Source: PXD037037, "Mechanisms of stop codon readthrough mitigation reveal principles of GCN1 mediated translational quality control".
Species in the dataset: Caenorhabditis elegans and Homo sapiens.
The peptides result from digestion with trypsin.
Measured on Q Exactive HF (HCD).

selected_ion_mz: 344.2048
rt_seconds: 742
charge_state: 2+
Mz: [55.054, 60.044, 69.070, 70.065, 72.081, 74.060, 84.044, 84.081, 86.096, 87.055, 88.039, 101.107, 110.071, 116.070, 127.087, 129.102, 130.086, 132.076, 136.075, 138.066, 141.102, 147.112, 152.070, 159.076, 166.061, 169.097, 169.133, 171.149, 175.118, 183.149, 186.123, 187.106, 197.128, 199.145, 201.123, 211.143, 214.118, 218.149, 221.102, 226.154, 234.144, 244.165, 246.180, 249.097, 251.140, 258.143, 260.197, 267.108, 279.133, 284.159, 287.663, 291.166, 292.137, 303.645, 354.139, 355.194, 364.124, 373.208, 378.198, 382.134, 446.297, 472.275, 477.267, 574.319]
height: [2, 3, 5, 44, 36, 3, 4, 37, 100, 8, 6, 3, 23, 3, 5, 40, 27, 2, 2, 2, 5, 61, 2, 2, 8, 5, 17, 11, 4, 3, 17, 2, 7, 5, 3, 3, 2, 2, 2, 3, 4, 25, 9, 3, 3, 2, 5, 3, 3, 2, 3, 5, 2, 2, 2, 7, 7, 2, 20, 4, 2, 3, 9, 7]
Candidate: IPVSGSK 0.99
Modified residues: none
Molecular formula: C30H54N8O10
Calculated mass: 686.3963 Da
Intensity explained: 67%
Bond coverage: 6 of 6
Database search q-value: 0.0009
Protein match: Cytochrome c oxidase assembly factor 1 homolog (COA1, Q9GZY4)
Protein positions: 91-97
Peak identities:
| m/z | ion |
|---|---|
| 60.044 | imm S |
| 70.065 | imm P |
| 72.081 | imm V |
| 84.081 | imm K-NH3 |
| 86.096 | imm L/I |
| 101.107 | imm K |
| 129.102 | y1-H2O |
| 130.086 | y1-NH3 |
| 147.112 | y1 |
| 169.097 | int VS-H2O |
| 169.133 | int PV-CO |
| 183.149 | a2 |
| 187.106 | int VS |
| 197.128 | int PV |
| 211.143 | b2 |
| 234.144 | y2 |
| 284.159 | int PVS |
| 287.663 | y6 2+ |
| 291.166 | y3 |
| 378.198 | y4 |
| 477.267 | y5 |
| 574.319 | y6 |